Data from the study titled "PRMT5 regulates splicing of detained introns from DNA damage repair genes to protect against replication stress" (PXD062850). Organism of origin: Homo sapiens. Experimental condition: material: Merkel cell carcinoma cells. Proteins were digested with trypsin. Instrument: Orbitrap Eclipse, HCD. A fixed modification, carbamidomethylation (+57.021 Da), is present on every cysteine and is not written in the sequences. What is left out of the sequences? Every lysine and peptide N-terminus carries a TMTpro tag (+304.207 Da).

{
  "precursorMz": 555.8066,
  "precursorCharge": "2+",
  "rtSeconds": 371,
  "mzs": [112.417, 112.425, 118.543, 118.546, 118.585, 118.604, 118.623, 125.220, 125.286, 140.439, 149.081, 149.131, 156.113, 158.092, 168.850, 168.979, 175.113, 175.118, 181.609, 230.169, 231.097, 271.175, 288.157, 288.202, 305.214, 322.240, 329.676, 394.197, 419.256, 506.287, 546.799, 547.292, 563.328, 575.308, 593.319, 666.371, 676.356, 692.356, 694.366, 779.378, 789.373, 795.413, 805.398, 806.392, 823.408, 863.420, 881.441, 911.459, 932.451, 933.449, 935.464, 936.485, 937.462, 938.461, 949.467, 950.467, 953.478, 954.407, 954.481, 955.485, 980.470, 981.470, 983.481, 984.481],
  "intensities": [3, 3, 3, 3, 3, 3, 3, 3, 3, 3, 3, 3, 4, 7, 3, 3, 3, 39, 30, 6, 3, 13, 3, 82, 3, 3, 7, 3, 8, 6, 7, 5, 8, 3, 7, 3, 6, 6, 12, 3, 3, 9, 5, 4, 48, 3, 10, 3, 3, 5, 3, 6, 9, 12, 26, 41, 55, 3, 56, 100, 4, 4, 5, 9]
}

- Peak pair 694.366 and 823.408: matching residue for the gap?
  The distance between the peaks is 129.042, which fits the residue mass of glutamate (E), 129.043.

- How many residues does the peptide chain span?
  Number of residues: 7.

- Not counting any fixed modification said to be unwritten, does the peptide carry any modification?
  Modifications to report: none.

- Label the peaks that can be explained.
  y2 (288.202), b5 (823.408), y1 (175.118), y2-NH3 (271.175), b4 (694.366), a5 (795.413), b1 (419.256), b3 (593.319), parent-H2O++ (546.799), y1-NH3 (158.092), b2 (506.287), y6 (692.356), b4-H2O (676.356), b6 (936.485), parent-NH3++ (547.292), b5-H2O (805.398), intact tag (305.214), b3-H2O (575.308), a4 (666.371)

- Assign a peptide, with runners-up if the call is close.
  1) NSSTEIR [99%]

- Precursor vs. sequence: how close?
  A theoretical m/z of 555.8073 puts the error at -1.3 ppm.